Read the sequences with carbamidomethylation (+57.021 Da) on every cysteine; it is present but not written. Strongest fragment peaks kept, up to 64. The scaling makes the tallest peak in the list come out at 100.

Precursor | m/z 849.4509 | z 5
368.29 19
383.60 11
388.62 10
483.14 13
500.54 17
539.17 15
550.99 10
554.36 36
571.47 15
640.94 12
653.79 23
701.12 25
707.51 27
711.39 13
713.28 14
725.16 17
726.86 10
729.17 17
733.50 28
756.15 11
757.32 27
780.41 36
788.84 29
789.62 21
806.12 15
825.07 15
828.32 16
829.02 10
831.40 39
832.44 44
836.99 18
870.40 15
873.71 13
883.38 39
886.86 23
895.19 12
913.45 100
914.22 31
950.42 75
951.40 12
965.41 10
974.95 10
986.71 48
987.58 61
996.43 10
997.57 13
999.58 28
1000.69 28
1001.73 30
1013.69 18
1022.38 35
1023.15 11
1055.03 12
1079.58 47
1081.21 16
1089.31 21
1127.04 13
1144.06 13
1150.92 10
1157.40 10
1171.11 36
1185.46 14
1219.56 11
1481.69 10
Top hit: unassigned
Precursor neutral mass: 4242.218 Da

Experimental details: The sample was digested using trypsin. Instrument = LTQ Orbitrap. Fragments were measured at unit resolution, so match them within 0.5 m/z.